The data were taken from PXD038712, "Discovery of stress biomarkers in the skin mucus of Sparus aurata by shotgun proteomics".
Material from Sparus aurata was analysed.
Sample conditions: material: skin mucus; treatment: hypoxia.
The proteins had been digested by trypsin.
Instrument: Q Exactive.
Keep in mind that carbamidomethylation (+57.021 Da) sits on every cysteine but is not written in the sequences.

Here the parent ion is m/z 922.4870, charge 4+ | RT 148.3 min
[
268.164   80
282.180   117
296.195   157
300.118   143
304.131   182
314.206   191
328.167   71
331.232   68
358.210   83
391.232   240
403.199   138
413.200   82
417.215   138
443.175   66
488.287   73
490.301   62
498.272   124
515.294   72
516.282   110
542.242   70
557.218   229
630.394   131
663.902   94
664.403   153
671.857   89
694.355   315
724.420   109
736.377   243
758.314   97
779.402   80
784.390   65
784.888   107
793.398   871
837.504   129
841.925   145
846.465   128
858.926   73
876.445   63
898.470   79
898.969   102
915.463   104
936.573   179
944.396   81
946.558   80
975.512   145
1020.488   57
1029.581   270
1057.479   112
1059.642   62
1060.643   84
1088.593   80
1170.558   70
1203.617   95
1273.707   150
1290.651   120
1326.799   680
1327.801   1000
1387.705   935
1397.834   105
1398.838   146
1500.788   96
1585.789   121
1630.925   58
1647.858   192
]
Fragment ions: 331.232 [y3], 630.394 [y5], 846.465 [y7], 975.512 [y8], 1088.593 [y9], 1203.617 [y10], 1290.651 [y11], 1387.705 [y12], 694.355 [y12++], 1500.788 [y13], 1647.858 [y14], 1273.707 [b11], 915.463 [b16++], 314.206 [y3-NH3], 282.180 [internal-PIA], 300.118 [internal-PSD], 358.210 [internal-PIF], 413.200 [internal-LPSD], 443.175 [internal-PSEE], 542.242 [internal-PSDLE], 557.218 [internal-PSEEN]
Best hit: LMPIAIQLHQQPSEENPIFLPSDLETDWLLAK, probability 90%
Formula: C169H264N40O50S
Mass error: +3.3 ppm
Intensity explained: 33%
Backbone bonds with an ion: 12 of 31
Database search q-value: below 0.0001
Neutral mass: 3685.919 Da